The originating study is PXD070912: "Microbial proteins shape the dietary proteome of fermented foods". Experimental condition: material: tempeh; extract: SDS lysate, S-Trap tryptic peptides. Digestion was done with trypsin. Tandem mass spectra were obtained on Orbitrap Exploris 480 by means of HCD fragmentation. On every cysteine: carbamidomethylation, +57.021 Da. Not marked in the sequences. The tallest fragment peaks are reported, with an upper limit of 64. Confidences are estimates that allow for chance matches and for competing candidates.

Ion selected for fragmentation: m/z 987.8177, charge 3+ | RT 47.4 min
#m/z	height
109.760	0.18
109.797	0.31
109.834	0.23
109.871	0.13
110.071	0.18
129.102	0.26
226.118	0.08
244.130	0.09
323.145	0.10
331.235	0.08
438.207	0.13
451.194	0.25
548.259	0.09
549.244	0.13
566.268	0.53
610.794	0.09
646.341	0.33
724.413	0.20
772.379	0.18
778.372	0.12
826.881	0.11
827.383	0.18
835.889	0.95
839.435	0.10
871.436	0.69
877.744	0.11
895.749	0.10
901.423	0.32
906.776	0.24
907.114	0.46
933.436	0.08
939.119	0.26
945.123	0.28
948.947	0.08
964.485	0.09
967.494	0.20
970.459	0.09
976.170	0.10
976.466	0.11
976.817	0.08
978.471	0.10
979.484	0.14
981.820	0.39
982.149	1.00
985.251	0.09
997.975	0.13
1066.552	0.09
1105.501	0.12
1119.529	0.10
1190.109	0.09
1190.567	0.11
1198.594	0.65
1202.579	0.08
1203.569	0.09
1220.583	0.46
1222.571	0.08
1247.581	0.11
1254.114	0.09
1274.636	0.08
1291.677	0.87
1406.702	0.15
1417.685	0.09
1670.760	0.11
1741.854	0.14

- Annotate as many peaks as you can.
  [(110.071, "Imm-H"), (129.102, "y1-H2O"), (226.118, "b2-H2O"), (244.130, "b2"), (323.145, "GHQ internal"), (331.235, "y3"), (438.207, "b4"), (451.194, "PTHD internal"), (548.259, "b5-H2O"), (549.244, "b5-NH3"), (566.268, "b5"), (610.794, "b11++"), (646.341, "y12++"), (724.413, "y7"), (772.379, "y14++"), (778.372, "b14++"), (826.881, "b15-H2O++"), (827.383, "b15-NH3++"), (835.889, "b15++"), (839.435, "y8"), (871.436, "y16++"), (906.776, "y25+++"), (907.114, "y25+++ 13C"), (945.123, "y26+++"), (964.485, "y18++"), (967.494, "y9"), (981.820, "prec-H2O+++"), (982.149, "prec-NH3+++"), (997.975, "b18++"), (1066.552, "y10"), (1119.529, "b20++"), (1190.567, "b22++"), (1198.594, "y22++"), (1202.579, "b11-H2O"), (1203.569, "b11-NH3"), (1220.583, "b11"), (1247.581, "b23++"), (1254.114, "y23-NH3++"), (1274.636, "y12-NH3"), (1291.677, "y12"), (1406.702, "y13"), (1670.760, "b15"), (1741.854, "y16")]

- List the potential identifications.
  1. KDGHQPGWQSVPTHDPQVQDAANHAIK	0.99